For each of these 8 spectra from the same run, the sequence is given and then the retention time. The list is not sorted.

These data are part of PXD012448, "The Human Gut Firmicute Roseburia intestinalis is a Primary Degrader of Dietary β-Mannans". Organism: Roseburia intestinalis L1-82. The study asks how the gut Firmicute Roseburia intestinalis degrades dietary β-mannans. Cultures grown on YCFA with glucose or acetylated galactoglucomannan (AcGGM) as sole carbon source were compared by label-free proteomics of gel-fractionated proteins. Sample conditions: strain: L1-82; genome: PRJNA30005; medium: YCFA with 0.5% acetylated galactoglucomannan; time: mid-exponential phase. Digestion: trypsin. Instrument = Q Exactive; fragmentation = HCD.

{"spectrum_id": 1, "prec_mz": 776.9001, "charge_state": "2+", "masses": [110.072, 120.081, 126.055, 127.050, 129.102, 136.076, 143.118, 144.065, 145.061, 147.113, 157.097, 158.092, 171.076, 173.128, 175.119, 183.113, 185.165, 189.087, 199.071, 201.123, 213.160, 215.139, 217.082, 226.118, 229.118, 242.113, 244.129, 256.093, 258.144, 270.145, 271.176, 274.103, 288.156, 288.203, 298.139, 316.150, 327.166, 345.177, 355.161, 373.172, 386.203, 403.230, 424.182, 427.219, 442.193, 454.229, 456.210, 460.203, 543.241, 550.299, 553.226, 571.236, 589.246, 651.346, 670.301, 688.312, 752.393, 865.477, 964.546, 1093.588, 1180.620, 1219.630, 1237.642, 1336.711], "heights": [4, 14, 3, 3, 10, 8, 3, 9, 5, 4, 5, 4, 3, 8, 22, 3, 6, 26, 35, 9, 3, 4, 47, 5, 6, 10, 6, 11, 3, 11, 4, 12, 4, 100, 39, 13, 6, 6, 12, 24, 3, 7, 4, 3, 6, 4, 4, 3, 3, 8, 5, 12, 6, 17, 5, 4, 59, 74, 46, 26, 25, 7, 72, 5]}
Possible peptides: {"DTVGSEVITTFDLR": 0.99}
Peaks accounted for: 175.119: y1; 288.203: y2; 403.230: y3; 550.299: y4; 651.346: y5; 752.393: y6; 865.477: y7; 964.546: y8; 1093.588: y9; 1180.620: y10; 1237.642: y11; 1336.711: y12; 217.082: b2; 316.150: b3; 373.172: b4; 460.203: b5; 589.246: b6; 688.312: b7; 158.092: y1-NH3; 271.176: y2-NH3; 386.203: y3-NH3; 1219.630: y11-H2O; 199.071: b2-H2O; 298.139: b3-H2O; 355.161: b4-H2O; 442.193: b5-H2O; 571.236: b6-H2O; 670.301: b7-H2O; 189.087: a2; 288.156: a3; 345.177: a4; 127.050: int. GS-H2O; 129.102: int. VG-CO; 145.061: int. GS; 157.097: int. VG; 173.128: int. TV-CO; 183.113: int. TV-H2O; 185.165: int. VI-CO; 201.123: int. TV; 213.160: int. VI; 215.139: int. IT; 226.118: int. VGS-H2O; 229.118: int. EV; 244.129: int. VGS; 256.093: int. GSE-H2O; 258.144: int. TVG; 274.103: int. GSE; 120.081: Imm-F
RT (min): 48.7

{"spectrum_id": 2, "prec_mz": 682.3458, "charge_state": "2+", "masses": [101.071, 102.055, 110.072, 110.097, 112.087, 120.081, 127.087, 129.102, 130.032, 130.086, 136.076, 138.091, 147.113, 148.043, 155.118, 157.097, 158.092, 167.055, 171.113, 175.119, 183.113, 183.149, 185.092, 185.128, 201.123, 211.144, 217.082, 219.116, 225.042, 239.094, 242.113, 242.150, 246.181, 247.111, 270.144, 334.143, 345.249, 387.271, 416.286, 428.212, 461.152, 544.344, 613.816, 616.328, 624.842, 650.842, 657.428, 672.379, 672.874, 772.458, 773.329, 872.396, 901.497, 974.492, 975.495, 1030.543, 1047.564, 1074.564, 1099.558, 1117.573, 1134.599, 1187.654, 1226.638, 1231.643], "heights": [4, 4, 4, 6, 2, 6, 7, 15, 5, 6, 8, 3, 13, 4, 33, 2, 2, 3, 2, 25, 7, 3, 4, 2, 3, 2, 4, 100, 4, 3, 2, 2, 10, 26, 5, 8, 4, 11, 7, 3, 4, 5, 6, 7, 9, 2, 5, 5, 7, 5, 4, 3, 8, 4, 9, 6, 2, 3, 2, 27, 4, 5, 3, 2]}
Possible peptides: {"M[Oxidation]VSEEDIQAVVK": 0.99}
Peaks accounted for: 147.113: y1; 246.181: y2; 345.249: y3; 416.286: y4; 544.344: y5; 657.428: y6; 772.458: y7; 901.497: y8; 1030.543: y9; 1117.573: y10; 247.111: b2; 334.143: b3; 129.102: y1-H2O; 130.086: y1-NH3; 1099.558: y10-H2O; 183.113: b2-CH4SO; 270.144: b3-CH4SO; 219.116: a2; 171.113: int. AV; 217.082: int. SE; 242.150: int. IQ; 428.212: int. DIQA; 461.152: int. SEED; 101.071: Imm-Q; 102.055: Imm-E
RT (min): 25.9

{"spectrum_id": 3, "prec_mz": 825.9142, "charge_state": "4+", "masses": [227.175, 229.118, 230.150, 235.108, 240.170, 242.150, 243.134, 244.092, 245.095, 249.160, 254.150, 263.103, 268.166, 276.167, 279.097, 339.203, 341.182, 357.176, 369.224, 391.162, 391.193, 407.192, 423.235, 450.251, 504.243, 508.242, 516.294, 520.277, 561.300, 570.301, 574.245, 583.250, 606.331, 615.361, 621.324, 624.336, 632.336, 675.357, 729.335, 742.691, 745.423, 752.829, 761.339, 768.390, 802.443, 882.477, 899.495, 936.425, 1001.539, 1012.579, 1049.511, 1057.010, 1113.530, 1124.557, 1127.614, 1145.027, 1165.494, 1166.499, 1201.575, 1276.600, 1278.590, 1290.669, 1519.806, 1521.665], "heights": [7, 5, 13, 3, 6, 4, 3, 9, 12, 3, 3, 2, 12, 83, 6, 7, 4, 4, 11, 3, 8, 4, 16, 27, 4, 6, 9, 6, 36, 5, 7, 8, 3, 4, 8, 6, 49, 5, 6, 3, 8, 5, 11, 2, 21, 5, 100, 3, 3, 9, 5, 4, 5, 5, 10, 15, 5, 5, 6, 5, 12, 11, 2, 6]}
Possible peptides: {"M[Oxidation]PSNFREEGTIQDFLTKYDIPGIAGIDTR": 0.99}
Peaks accounted for: 276.167: y2; 391.193: y3; 561.300: y5; 632.336: y6; 745.423: y7; 802.443: y8; 899.495: y9; 450.251: y9^2+; 1012.579: y10; 1127.614: y11; 1290.669: y12; 1519.806: y14; 245.095: b2; 1165.494: b10; 583.250: b10^2+; 1278.590: b11; 1521.665: b13; 761.339: b13^2+; 1145.027: b19^2+; 1201.575: b20^2+; 574.245: b10-H2O^2+; 752.829: b13-NH3^2+; 229.118: int. DI; 230.150: int. TK; 235.108: int. DF-CO; 242.150: int. IQ; 244.092: int. QD; 263.103: int. DF; 268.166: int. IPG; 279.097: int. YD; 339.203: int. PGIA; 357.176: int. IQD; 391.162: int. QDF; 407.192: int. KYD; 504.243: int. IQDF; 508.242: int. TKYD; 520.277: int. KYDI; 1166.499: b10 M+1
RT (min): 51.8

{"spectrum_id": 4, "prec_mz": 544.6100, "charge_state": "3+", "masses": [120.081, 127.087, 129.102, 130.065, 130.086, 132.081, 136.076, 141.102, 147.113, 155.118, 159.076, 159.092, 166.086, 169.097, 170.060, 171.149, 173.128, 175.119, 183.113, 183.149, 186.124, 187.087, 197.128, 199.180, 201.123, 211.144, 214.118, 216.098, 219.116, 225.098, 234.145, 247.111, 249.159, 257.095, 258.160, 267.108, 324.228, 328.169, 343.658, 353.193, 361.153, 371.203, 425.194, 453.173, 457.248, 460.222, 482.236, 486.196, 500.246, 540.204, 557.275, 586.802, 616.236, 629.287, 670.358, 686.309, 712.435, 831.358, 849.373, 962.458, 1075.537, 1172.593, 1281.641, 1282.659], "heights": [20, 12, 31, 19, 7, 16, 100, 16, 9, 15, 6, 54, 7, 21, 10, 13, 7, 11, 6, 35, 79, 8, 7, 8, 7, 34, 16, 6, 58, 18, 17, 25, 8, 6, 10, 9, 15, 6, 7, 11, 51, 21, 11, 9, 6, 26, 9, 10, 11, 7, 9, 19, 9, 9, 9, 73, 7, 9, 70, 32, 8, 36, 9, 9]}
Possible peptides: {"NVM[Oxidation]VPLLYGEEHSK": 0.99}
Peaks accounted for: 147.113: y1; 234.145: y2; 371.203: y3; 500.246: y4; 629.287: y5; 686.309: y6; 343.658: y6^2+; 849.373: y7; 425.194: y7^2+; 962.458: y8; 1075.537: y9; 1172.593: y10; 586.802: y10^2+; 214.118: b2; 361.153: b3; 460.222: b4; 557.275: b5; 670.358: b6; 129.102: y1-H2O; 130.086: y1-NH3; 353.193: y3-H2O; 482.236: y4-H2O; 831.358: y7-H2O; 186.124: a2; 183.149: int. PL-CO; 197.128: int. VP; 211.144: int. PL; 219.116: int. VM[Oxidation]-CO; 225.098: int. HS; 247.111: int. VM[Oxidation]; 267.108: int. EH; 324.228: int. PLL; 453.173: int. GEEH; 457.248: int. M[Oxidation]VPL; 136.076: Imm-Y
RT (min): 27.3

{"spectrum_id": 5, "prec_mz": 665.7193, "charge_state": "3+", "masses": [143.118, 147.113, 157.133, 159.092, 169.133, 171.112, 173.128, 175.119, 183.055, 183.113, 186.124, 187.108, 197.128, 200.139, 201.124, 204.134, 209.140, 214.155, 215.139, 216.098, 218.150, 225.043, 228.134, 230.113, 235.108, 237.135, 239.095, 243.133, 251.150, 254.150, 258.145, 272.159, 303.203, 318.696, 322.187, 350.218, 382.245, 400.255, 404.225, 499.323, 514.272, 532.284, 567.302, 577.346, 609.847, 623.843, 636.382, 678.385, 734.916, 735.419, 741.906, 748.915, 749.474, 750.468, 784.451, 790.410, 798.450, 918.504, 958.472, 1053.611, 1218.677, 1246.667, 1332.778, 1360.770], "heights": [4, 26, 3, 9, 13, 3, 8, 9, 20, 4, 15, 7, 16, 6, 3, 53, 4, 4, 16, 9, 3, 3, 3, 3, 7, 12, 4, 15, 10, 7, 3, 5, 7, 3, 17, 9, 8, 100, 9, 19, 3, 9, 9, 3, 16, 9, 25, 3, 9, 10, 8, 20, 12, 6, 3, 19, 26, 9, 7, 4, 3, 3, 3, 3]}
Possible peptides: {"IEYRLDKTNIIHVPVGK": 0.99}
Peaks accounted for: 147.113: y1; 204.134: y2; 303.203: y3; 400.255: y4; 499.323: y5; 636.382: y6; 318.696: y6^2+; 749.474: y7; 243.133: b2; 790.410: b6; 918.504: b7; 567.302: b9^2+; 623.843: b10^2+; 748.915: b12^2+; 798.450: b13^2+; 186.124: y2-H2O; 187.108: y2-NH3; 382.245: y4-H2O; 215.139: a2; 169.133: int. VP-CO; 197.128: int. VP; 200.139: int. NI-CO; 209.140: int. HV-CO; 216.098: int. TN; 228.134: int. NI; 237.135: int. HV; 251.150: int. IH; 254.150: int. PVG; 350.218: int. IHV
RT (min): 25.6

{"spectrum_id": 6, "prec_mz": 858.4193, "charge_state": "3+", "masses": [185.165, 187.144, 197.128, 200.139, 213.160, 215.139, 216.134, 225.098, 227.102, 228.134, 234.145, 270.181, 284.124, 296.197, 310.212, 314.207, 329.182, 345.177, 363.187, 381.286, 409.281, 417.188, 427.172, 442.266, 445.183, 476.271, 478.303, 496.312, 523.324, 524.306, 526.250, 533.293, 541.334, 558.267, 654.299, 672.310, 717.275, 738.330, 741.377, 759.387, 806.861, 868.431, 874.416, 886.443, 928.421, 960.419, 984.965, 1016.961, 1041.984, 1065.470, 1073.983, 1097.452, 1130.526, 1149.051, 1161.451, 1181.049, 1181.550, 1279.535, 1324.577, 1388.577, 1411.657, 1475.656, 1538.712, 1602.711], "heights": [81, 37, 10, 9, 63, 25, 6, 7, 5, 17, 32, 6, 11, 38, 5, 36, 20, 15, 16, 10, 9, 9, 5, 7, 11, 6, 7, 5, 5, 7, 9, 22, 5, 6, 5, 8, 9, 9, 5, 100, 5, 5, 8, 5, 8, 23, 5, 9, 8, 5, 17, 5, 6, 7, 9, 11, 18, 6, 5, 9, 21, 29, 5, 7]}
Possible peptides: {"VLTLNLGYSHPVEM[Oxidation]EDPEGLESK": 0.99}
Peaks accounted for: 234.145: y2; 363.187: y3; 476.271: y4; 533.293: y5; 759.387: y7; 874.416: y8; 1279.535: y11; 1475.656: y13; 738.330: y13^2+; 806.861: y14^2+; 960.419: y17^2+; 1016.961: y18^2+; 1073.983: y19^2+; 1130.526: y20^2+; 1181.049: y21^2+; 213.160: b2; 314.207: b3; 541.334: b5; 216.134: y2-H2O; 345.177: y3-H2O; 741.377: y7-H2O; 1411.657: y13-CH4SO; 928.421: y17-CH4SO^2+; 984.965: y18-CH4SO^2+; 1041.984: y19-CH4SO^2+; 1065.470: y19-NH3^2+; 1149.051: y21-CH4SO^2+; 296.197: b3-H2O; 409.281: b4-H2O; 523.324: b5-H2O; 524.306: b5-NH3; 185.165: a2; 187.144: int. LT-CO; 197.128: int. PV; 200.139: int. LN-CO; 215.139: int. LT; 225.098: int. SH; 227.102: int. PE; 228.134: int. LN; 284.124: int. PEG; 329.182: int. TLN; 442.266: int. LTLN; 445.183: int. GYSH; 526.250: int. PEGLE; 717.275: int. PVEM[Oxidation]ED; 1181.550: y21^2+ M+1
RT (min): 35.2

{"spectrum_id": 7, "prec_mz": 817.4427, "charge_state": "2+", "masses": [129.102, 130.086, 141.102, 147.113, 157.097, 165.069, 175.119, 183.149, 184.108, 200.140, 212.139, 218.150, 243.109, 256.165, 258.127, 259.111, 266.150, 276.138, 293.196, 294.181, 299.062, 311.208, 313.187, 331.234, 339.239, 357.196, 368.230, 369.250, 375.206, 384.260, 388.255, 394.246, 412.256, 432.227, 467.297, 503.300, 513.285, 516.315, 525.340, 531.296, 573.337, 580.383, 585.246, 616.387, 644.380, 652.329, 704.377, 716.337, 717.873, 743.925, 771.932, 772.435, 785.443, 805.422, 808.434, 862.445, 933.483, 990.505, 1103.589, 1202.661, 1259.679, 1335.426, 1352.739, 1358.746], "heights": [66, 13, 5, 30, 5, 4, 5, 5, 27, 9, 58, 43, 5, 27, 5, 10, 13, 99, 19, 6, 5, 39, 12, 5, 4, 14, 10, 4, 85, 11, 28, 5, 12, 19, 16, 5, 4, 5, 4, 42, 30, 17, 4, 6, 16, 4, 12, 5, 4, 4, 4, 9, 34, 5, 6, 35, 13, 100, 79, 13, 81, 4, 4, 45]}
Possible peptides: {"M[Oxidation]KVGVIGAGTMGQGIAK": 0.99}
Peaks accounted for: 147.113: y1; 218.150: y2; 331.234: y3; 388.255: y4; 516.315: y5; 573.337: y6; 704.377: y7; 805.422: y8; 862.445: y9; 933.483: y10; 990.505: y11; 1103.589: y12; 1202.661: y13; 1259.679: y14; 1358.746: y15; 743.925: y16^2+; 276.138: b2; 375.206: b3; 432.227: b4; 531.296: b5; 644.380: b6; 772.435: b8; 652.329: b14^2+; 129.102: y1-H2O; 130.086: y1-NH3; 200.140: y2-H2O; 212.139: b2-CH4SO; 258.127: b2-H2O; 259.111: b2-NH3; 311.208: b3-CH4SO; 357.196: b3-H2O; 368.230: b4-CH4SO; 467.297: b5-CH4SO; 513.285: b5-H2O; 580.383: b6-CH4SO; 1352.739: b15-CH4SO; 503.300: a5; 616.387: a6; 785.443: p-CH4SO^2+; 808.434: p-H2O^2+; 157.097: int. VG; 243.109: int. GQG; 256.165: int. VGV; 369.250: int. VGVI; 384.260: int. KVGV
RT (min): 20.4

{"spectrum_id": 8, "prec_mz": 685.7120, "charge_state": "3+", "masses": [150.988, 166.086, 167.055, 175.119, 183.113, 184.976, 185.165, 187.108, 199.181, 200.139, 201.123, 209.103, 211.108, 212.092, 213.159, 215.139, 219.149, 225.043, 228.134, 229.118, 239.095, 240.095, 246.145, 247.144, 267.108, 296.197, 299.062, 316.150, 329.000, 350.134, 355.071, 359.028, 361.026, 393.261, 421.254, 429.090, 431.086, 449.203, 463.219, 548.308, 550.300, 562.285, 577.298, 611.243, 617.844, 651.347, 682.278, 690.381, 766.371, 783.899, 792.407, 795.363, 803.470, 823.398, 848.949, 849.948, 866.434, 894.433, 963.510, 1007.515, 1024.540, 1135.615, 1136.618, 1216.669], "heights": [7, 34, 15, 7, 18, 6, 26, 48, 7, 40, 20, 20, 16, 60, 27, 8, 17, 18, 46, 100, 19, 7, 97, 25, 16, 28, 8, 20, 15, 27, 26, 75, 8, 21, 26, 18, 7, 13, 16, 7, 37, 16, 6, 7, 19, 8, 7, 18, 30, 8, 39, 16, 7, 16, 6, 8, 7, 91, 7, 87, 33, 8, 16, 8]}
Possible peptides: {"VLAHETDGALKVFSDLLNI": 0.99}
Peaks accounted for: 246.145: y2; 213.159: b2; 421.254: b4; 550.300: b5; 651.347: b6; 766.371: b7; 823.398: b8; 894.433: b9; 1007.515: b10; 1135.615: b11; 617.844: b12^2+; 792.407: b15^2+; 848.949: b16^2+; 228.134: y2-H2O; 229.118: y2-NH3; 1216.669: b12-H2O; 783.899: b15-NH3^2+; 185.165: a2; 393.261: a4; 866.434: a9; 209.103: int. AH; 219.149: int. VF-CO; 247.144: int. VF; 267.108: int. HE; 316.150: int. SDL; 350.134: int. FSD; 449.203: int. VFSD; 463.219: int. FSDL
RT (min): 60.4